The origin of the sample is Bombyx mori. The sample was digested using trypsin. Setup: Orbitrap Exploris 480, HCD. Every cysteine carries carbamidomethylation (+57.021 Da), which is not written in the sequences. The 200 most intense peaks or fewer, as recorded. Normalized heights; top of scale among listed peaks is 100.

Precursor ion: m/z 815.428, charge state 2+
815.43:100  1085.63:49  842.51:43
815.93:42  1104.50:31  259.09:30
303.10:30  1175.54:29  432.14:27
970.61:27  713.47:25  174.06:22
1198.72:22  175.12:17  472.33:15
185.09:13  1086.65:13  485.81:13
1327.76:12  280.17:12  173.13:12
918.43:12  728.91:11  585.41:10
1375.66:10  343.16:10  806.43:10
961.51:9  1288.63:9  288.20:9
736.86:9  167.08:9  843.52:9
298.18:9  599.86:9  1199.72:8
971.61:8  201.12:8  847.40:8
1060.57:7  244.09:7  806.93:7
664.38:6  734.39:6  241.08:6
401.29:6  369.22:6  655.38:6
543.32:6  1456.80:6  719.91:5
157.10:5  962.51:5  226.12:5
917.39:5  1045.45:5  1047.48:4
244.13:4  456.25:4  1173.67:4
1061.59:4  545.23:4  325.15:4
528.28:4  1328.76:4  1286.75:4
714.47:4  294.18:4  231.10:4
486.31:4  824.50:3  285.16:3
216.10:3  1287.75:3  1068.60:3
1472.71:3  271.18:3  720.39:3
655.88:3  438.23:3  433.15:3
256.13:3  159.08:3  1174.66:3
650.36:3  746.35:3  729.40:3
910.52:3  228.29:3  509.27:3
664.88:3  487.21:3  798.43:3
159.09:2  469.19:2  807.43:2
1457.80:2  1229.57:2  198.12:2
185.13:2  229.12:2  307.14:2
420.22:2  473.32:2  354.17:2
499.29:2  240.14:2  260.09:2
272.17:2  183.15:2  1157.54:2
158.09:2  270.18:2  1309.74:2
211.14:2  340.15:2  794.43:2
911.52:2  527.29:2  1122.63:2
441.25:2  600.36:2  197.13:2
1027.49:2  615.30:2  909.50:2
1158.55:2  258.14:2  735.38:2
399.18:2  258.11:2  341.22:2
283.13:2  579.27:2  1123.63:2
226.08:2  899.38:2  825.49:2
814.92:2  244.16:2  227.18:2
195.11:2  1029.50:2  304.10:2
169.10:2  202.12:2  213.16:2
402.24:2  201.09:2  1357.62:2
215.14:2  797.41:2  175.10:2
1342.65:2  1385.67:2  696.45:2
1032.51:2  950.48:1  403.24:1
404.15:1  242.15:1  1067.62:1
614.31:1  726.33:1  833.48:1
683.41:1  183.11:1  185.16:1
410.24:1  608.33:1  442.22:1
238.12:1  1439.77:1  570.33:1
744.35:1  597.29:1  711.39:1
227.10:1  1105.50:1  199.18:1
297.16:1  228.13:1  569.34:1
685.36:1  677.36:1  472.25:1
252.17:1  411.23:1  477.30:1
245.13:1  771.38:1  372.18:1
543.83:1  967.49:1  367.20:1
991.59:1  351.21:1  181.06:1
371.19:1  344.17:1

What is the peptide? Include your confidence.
{"[+42.0106]-MEELDKEQIAILR": 0.99}

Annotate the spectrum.
y(1)-NH3 = 158.09; b(1) = 174.06; y(1) = 175.12; internal-IA = 185.13; internal-IL-CO = 199.18; internal-LD-CO = 201.12; internal-IL = 227.18; internal-LD = 229.12; internal-EE-CO = 231.10; internal-KE-H2O = 240.14; internal-EE-H2O = 241.08; internal-QI = 242.15; internal-DK = 244.13; internal-DK isotope = 245.13; internal-EQ = 258.11; internal-KE = 258.14; internal-EE = 259.09; internal-EE isotope = 260.09; y(2)-NH3 = 271.18; y(2) = 288.20; b(2) = 303.10; b(2) isotope = 304.10; internal-EEL-H2O = 354.17; internal-EEL = 372.18; y(3) = 401.29; a(3) = 404.15; b(3) = 432.14; b(3) isotope = 433.15; y(4) = 472.33; y(4) isotope = 473.32; y(8)-NH3^2+ = 477.30; y(8)^2+ = 485.81; y(8)^2+ isotope = 486.31; internal-EELD = 487.21; internal-KEQI = 499.29; y(9)^2+ = 543.32; y(9)^2+ isotope = 543.83; b(4) = 545.23; y(5) = 585.41; y(10)^2+ = 599.86; y(11)-H2O^2+ = 655.38; y(11)-H2O^2+ isotope = 655.88; y(11)^2+ = 664.38; y(11)^2+ isotope = 664.88; y(6)-NH3 = 696.45; y(6) = 713.47; y(6) isotope = 714.47; y(12)-H2O^2+ = 719.91; y(12)-NH3^2+ = 720.39; y(12)^2+ = 728.91; y(12)^2+ isotope = 729.40; precursor-H2O^2+ = 806.43; precursor-H2O^2+ isotope = 806.93; precursor-H2O^2+ 2nd isotope = 807.43; precursor^2+ = 815.43; precursor^2+ isotope = 815.93; y(7)-H2O = 824.50; y(7)-NH3 = 825.49; y(7) = 842.51; y(7) isotope = 843.52; b(7)-H2O = 899.38; b(7) = 917.39; y(8) = 970.61; y(8) isotope = 971.61; b(8) = 1045.45; y(9)-H2O = 1067.62; y(9)-NH3 = 1068.60; y(9) = 1085.63; y(9) isotope = 1086.65; y(10) = 1198.72; y(10) isotope = 1199.72; b(10) = 1229.57; y(11)-H2O = 1309.74; y(11) = 1327.76; y(11) isotope = 1328.76; y(12)-NH3 = 1439.77; y(12) = 1456.80; y(12) isotope = 1457.80